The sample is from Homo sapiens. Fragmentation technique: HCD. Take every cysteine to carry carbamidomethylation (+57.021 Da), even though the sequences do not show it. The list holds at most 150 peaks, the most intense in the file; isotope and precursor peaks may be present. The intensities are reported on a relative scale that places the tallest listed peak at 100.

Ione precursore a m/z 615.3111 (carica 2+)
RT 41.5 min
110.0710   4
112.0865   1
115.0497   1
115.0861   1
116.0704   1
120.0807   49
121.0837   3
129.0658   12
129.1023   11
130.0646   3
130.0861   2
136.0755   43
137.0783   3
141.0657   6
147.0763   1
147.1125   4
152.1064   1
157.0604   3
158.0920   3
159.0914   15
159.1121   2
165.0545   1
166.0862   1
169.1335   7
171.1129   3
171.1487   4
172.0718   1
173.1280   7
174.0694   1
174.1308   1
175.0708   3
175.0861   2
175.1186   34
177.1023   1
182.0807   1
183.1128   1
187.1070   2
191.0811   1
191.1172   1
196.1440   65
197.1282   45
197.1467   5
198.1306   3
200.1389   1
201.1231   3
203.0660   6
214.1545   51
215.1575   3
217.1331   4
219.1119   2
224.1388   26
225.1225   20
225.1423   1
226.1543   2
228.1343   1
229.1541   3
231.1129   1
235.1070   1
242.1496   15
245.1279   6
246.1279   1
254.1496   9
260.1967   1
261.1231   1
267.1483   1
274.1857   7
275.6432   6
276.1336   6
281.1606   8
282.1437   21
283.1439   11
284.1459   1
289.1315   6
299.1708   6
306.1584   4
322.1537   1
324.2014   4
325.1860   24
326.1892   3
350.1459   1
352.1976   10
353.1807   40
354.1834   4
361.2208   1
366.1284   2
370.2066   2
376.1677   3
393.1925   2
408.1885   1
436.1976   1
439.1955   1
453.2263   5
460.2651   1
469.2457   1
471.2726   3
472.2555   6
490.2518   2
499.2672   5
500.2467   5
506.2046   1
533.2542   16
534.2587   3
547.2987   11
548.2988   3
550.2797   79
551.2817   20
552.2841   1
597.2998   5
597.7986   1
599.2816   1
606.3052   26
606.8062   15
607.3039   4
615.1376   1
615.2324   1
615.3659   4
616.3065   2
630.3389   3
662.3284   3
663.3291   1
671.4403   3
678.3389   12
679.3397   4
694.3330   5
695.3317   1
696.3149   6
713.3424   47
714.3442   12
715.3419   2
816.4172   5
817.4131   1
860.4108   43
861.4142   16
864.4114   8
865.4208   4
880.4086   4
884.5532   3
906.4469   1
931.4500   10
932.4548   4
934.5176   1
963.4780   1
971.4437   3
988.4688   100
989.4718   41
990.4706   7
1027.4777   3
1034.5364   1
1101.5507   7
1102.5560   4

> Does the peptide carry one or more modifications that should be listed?
No modifications to list.

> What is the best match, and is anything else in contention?
QLGAFYPFMR (confidence 99%)

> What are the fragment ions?
112.0865 is imm(R-NH3), 120.0807 is imm(F), 121.0837 is imm(F) iso1, 129.0658 is GA internal, 136.0755 is imm(Y), 137.0783 is imm(Y) iso1, 158.0920 is y1-NH3, 171.1129 is LG internal, 175.1186 is y1, 191.1172 is AF-CO internal, 214.1545 is a2, 215.1575 is a2 iso1, 217.1331 is PF-CO internal, 219.1119 is AF internal, 224.1388 is b2-H2O, 225.1225 is b2-NH3, 225.1423 is b2-H2O iso1, 242.1496 is b2, 245.1279 is PF internal, 261.1231 is YP internal, 276.1336 is GAF internal, 281.1606 is b3-H2O, 282.1437 is b3-NH3, 289.1315 is y2-NH3, 299.1708 is b3, 306.1584 is y2, 352.1976 is b4-H2O, 353.1807 is b4-NH3, 354.1834 is b4-NH3 iso1, 370.2066 is b4, 376.1677 is PFM internal, 408.1885 is FYP internal, 436.1976 is y3-NH3, 439.1955 is GAFY internal, 453.2263 is y3, 499.2672 is b5-H2O, 500.2467 is b5-NH3, 533.2542 is y4-NH3, 534.2587 is y4-NH3 iso1, 550.2797 is y4, 551.2817 is y4 iso1, 552.2841 is y4 iso2, 606.3052 is p-H2O 2+, 606.8062 is p-H2O 2+ iso1, 607.3039 is p-H2O 2+ iso2, 662.3284 is b6-H2O, 663.3291 is b6-H2O iso1, 696.3149 is y5-NH3, 713.3424 is y5, 714.3442 is y5 iso1, 715.3419 is y5 iso2, 860.4108 is y6, 861.4142 is y6 iso1, 906.4469 is b8-H2O, 931.4500 is y7, 932.4548 is y7 iso1, 971.4437 is y8-NH3, 988.4688 is y8, 989.4718 is y8 iso1, 990.4706 is y8 iso2, 1101.5507 is y9, 1102.5560 is y9 iso1

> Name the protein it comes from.
Lysosomal alpha-glucosidase (GAA, P10253), residues 663 to 672.

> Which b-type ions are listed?
b2, b3 and b4.

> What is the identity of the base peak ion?
m/z 988.4688 corresponds to y8, i.e. the last 8 residues (GAFYPFMR), charge 1+.

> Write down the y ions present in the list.
y1, y2, y3, y4, y5, y6, y7, y8 and y9.